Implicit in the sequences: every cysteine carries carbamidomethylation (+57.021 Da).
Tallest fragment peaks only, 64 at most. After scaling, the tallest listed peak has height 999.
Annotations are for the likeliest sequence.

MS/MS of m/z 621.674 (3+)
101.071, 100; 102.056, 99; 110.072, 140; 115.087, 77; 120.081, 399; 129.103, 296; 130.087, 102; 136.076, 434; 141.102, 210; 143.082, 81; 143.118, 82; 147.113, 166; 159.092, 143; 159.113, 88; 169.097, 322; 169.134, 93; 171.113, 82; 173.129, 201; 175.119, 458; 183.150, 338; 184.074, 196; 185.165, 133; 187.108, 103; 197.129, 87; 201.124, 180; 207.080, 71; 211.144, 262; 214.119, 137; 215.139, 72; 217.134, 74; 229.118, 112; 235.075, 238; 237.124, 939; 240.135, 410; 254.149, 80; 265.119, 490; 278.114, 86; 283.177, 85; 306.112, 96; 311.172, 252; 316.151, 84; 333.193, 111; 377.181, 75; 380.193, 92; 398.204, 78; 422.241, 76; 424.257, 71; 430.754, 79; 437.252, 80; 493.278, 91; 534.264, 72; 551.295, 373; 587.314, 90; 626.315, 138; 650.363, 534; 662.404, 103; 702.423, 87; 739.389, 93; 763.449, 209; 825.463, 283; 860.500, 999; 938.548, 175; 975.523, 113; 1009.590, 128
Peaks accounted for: {"y1+ +R": 175.12, "y3+ +YV": 437.25, "y4+ +N": 551.30, "y5+ +V": 650.36, "y6+ +L": 763.45, "y7+ +P": 860.50, "y7++": 430.75, "y8+ +D": 975.52, "b2+ +TY": 265.12, "y4-NH3+": 534.26, "y7-NH3++": 422.24, "a2+": 237.12, "int AAA": 214.12, "int PAA": 240.14, "int PAAA": 311.17, "int SLD": 316.15, "int VNY": 377.18, "int PAAAS": 398.20, "int PLVN": 424.26, "immonium Y": 136.08}
Call: TYLPAAASLDPLVNYVR (very strong, 99%)
Modified residues: none
Theoretical neutral mass: 1861.9938 Da
Intensity explained: 49%
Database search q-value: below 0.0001
Organism: Neurospora crassa
Precursor neutral mass: 1862.000 Da

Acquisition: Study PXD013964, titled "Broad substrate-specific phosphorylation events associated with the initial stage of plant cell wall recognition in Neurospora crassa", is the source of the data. In terms of species, the sample is from Neurospora crassa. Sample conditions: strain: FGSC 2489; genotype: wild type; medium: Vogel's salts, pre-grown on 2% sucrose; treatment: D-galacturonic acid + L-rhamnose; dose: 1 mM each; time: 2 minute. Proteins were cut into peptides with trypsin. Note that the instrument was Q Exactive.